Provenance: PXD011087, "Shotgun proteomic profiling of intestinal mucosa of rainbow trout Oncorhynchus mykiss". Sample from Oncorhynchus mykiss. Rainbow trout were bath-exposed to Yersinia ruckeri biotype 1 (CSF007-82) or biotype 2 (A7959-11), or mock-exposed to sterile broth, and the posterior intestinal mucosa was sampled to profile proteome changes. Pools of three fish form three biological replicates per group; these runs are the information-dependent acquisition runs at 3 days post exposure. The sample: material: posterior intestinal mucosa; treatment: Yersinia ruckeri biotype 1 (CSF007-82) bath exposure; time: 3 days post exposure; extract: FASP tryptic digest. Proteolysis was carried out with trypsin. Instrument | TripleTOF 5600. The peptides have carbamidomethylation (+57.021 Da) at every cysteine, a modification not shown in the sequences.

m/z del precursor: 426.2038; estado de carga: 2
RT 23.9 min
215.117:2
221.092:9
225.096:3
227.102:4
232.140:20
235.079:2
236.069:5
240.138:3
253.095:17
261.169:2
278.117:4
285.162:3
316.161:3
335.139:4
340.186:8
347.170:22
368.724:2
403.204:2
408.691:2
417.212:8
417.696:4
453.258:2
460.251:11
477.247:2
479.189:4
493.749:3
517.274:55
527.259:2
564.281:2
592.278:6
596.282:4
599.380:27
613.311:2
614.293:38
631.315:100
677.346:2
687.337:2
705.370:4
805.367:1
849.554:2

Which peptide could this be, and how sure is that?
{"GYNGLDGR": "very high, 99%"}

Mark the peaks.
y2-NH3 = 215.117; b2 = 221.092; y2 = 232.140; y6^2 = 316.161; b3 = 335.139; y3 = 347.170; precursor-NH3^2 = 417.696; y4 = 460.251; y5 = 517.274; y6-H2O = 613.311; y6-NH3 = 614.293; y6 = 631.315

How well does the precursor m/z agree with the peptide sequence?
The calculated m/z is 426.2039, so the error is -0.3 ppm.

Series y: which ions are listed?
y2, y3, y4, y5 and y6.

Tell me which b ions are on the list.
b2 and b3.

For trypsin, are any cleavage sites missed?
No missed sites.